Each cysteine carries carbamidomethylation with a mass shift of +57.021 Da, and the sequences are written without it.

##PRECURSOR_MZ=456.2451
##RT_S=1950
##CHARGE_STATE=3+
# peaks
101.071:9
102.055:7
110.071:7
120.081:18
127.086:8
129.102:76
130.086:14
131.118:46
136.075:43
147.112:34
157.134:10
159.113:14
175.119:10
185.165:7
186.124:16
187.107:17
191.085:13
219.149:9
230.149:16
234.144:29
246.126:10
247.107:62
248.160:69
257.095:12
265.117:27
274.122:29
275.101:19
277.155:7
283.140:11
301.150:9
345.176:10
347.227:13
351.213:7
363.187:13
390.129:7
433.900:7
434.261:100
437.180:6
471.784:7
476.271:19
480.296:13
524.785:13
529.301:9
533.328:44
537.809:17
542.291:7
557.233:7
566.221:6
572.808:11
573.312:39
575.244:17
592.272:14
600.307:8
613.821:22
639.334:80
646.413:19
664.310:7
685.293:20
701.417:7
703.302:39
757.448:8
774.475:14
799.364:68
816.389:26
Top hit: EYDGKQLVSVTK
ID confidence: 99%
Could also be: none in contention
Formula: C60H99N15O21
Calculated monoisotopic mass: 1365.7140 Da
Explained intensity: 52%
Backbone bonds with an ion: 9 of 11
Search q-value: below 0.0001
Protein match: Heat shock protein 83 (A0A7M7GKI1)
Position in protein: 527-538
Protein's organism: Nasonia vitripennis
Observed mass: 1365.713 Da
Residues the ladder does not order: E1-Y2, G4-K5
Annotated peaks:
101.07,imm Q
102.06,a1
129.10,y1-H2O
130.09,y1-NH3
136.08,imm Y
147.11,y1
159.11,internal VS-CO
186.12,internal GK
187.11,internal VS
230.15,y2-H2O
248.16,y2
265.12,a2
275.10,b2-H2O
301.15,internal DGK
347.23,y3
390.13,b3-H2O
434.26,y4
471.78,y9-NH3^2
480.30,y9^2
529.30,y10-NH3^2
533.33,y5
537.81,y10^2
575.24,b5-H2O
646.41,y6
703.30,b6-H2O
757.45,y7-NH3
774.48,y7
816.39,b7-H2O
Probably co-isolated: LCYLESK (2+), giving y2 234.14, b2 274.12, y3 363.19, y4 476.27, y5 639.33, y6 799.36

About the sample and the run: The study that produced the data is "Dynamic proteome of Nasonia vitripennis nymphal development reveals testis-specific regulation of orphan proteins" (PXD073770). organism=Nasonia vitripennis. For digestion, trypsin was used. The measurements were made on Q Exactive HF.